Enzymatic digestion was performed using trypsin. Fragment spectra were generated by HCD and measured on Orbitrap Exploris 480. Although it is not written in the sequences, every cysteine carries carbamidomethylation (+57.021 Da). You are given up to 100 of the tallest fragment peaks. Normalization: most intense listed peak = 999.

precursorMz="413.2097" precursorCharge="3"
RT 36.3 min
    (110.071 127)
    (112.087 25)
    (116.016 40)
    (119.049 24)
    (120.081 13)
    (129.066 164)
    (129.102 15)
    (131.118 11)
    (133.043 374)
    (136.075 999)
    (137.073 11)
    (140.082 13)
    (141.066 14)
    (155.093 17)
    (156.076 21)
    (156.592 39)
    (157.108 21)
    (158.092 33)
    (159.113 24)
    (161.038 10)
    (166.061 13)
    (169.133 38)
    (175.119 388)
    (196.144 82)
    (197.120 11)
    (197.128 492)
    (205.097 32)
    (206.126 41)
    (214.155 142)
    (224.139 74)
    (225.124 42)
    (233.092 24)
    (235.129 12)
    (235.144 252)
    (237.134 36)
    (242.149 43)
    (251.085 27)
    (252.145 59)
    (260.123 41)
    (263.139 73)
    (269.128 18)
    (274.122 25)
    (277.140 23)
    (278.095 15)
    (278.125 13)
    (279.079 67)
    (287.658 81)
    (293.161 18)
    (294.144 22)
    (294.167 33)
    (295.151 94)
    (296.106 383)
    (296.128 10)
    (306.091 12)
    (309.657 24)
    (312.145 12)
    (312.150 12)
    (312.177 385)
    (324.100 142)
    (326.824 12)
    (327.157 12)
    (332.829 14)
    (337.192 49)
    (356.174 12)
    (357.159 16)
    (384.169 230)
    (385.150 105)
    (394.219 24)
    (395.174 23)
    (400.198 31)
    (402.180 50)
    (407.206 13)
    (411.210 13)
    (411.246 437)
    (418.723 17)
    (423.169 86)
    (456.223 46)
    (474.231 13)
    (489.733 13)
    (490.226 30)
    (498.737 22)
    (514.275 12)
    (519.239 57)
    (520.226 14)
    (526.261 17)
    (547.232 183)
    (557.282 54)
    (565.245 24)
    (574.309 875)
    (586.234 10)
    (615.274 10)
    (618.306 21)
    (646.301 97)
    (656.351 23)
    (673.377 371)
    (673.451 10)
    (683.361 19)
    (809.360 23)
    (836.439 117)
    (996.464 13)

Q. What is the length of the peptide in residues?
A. The peptide is 9 residues long.

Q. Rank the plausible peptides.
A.
  QICYVYVHR (0.99)

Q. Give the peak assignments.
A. 110.071 [imm(H)]; 112.087 [imm(R-NH3)]; 133.043 [imm(C(cam))]; 136.075 [imm(Y)]; 156.592 [y2(2+)]; 157.108 [y1-H2O]; 158.092 [y1-NH3]; 175.119 [y1]; 206.126 [y3(2+)]; 214.155 [a2]; 224.139 [b2-H2O]; 225.124 [b2-NH3]; 235.144 [int YV-CO]; 237.134 [int VH]; 242.149 [b2]; 263.139 [int YV]; 274.122 [int IC]; 287.658 [y4(2+)]; 294.167 [y2-H2O]; 295.151 [y2-NH3]; 296.106 [int CY-CO]; 312.177 [y2]; 324.100 [int CY]; 332.829 [y7(3+)]; 337.192 [y5(2+)]; 384.169 [b3-H2O]; 385.150 [b3-NH3]; 394.219 [y3-NH3]; 400.198 [int YVH]; 402.180 [b3]; 407.206 [prec-H2O(3+)]; 411.246 [y3]; 418.723 [y6(2+)]; 423.169 [int CYV]; 490.226 [y7-NH3(2+)]; 498.737 [y7(2+)]; 547.232 [b4-H2O]; 557.282 [y4-NH3]; 565.245 [b4]; 574.309 [y4]; 586.234 [int CYVY]; 646.301 [b5-H2O]; 656.351 [y5-NH3]; 673.377 [y5]; 809.360 [b6-H2O]; 836.439 [y6]; 996.464 [y7]